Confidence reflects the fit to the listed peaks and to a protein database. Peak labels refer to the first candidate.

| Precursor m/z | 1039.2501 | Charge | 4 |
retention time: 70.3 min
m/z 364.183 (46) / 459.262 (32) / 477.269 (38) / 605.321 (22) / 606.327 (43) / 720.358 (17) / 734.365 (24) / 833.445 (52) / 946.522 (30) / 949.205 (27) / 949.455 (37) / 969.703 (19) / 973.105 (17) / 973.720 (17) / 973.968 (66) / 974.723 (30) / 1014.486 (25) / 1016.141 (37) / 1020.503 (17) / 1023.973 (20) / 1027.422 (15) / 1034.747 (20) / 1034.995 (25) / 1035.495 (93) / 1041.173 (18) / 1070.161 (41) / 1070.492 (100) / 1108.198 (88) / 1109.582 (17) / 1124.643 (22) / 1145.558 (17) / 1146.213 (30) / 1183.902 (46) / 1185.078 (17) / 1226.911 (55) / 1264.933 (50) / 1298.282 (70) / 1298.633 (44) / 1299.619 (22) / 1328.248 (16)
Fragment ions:
1185.078 y19++
1070.161 y26+++
1145.558 y28+++
1183.902 y29+++
973.720 y32++++
1014.486 y33++++
364.183 b3
477.269 b4
605.321 b5
720.358 b6
833.445 b7
946.522 b8
1109.582 b9
973.105 b24+++
459.262 b4-H2O
1034.747 p-H2O++++
1034.995 p-NH3++++
973.968 y32++++ M+1
1070.492 y26+++ M+1
Best match: VYTLQDLLYQSDC(+57.02)VSLHC(+57.02)NLNEHNHHLINDFTIK, 90%
Modifications: carbamidomethylation on C13 and carbamidomethylation on C18
Matched intensity: 45%
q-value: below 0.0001
Protein: C-terminal-binding protein 2 (CTBP2, P56545)
Position in protein: 226-259
Species: Homo sapiens
Measured neutral mass: 4152.971 Da
Order not shown by the fragments: Q10-S15, L16-N24, H25-K34

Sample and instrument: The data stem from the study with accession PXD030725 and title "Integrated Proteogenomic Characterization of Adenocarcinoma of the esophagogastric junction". Sample origin: Homo sapiens. Sample conditions: material: esophagogastric junction tissue. The peptides come from proteins digested with trypsin. Source instrument: autoflex.